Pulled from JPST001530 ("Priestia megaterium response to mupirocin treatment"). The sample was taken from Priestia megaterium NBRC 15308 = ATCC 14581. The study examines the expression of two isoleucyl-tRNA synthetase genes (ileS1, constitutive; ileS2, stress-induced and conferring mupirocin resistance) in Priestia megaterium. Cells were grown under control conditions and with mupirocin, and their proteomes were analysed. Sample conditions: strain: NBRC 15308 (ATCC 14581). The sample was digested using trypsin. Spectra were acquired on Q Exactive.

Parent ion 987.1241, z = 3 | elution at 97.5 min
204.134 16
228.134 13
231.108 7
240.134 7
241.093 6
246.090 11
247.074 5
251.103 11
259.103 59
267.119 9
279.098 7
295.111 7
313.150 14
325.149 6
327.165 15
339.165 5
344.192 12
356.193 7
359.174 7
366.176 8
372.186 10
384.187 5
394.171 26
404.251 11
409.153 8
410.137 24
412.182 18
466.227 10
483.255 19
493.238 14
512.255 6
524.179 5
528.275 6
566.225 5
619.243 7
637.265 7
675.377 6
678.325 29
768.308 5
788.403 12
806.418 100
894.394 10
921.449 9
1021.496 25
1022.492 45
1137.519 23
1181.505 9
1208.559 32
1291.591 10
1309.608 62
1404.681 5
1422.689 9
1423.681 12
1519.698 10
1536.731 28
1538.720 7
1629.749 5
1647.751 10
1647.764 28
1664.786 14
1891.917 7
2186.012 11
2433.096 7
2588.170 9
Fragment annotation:
204.134  y2 +GK
404.251  y4 +SI
675.377  y6 +RD
806.418  y7 +M
921.449  y8 +D
1022.492  y9 +T
1137.519  y10 +D
1208.559  y11 +A
1309.608  y12 +T
1422.689  y13 +L
1536.731  y14 +N
1664.786  y15 +Q
1891.917  y17 +NI
2186.012  y19 +YM
2588.170  y23
259.103  b3 +SGN
372.186  b4 +I
528.275  b6 +GV
788.403  y7-H2O
1291.591  y12-H2O
1404.681  y13-H2O
1519.698  y14-NH3
1647.764  y15-NH3
241.093  b3-H2O
412.182  b5-NH3
231.108  a3
344.192  a4
228.134  int. NI
246.090  int. MN
247.074  int. MD
251.103  int. DY-CO
279.098  int. DY
295.111  int. YM
356.193  int. NIQ
359.174  int. MNI
409.153  int. YMN
410.137  int. MDY
524.179  int. DYMN
1423.681  y13 isotope
Candidate: SGNIGVMDYMNIQNLTADTDMRDSIGK [0.99]
Formula: C121H199N35O45S3 | Calculated monoisotopic mass: 2958.3521 Da | Intensity explained: 71% | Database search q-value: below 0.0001 | Protein match: Flotillin-like protein FloA (floA, A0A0B6AU39)